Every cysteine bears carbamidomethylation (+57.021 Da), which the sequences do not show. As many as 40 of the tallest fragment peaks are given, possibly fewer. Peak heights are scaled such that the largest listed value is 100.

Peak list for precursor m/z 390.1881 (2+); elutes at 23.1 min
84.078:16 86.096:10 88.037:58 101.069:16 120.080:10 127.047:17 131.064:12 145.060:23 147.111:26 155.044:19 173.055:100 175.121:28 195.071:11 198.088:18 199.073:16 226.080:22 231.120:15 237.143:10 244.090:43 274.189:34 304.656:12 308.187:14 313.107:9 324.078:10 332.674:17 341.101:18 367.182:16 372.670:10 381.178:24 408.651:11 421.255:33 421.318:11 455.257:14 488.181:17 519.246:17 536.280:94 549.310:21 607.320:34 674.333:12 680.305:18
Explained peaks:
120.080,F immonium
145.060,a2
155.044,b2-H2O
173.055,b2
175.121,y1
226.080,b3-H2O
244.090,b3
274.189,y2
332.674,y6^2
381.178,p-H2O^2
421.255,y3
488.181,b5-H2O
519.246,y4-NH3
536.280,y4
607.320,y5
Leading candidate: DGADFVR
Posterior probability: 99%
Chemical formula: C33H50N10O12; Monoisotopic mass: 778.3610 Da; Precursor mass error: +0.9 ppm; Precursor neutral mass: 778.362 Da; Residues whose order the peaks leave open: none

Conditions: This one is from Morus alba. Recorded for this sample: material: suspension culture cells; extract: total protein, phenol extraction, tryptic digest. Digestion of the proteins employed trypsin. The instrument was 6550 iFunnel Q-TOF LC/MS, and the fragmentation method was CID.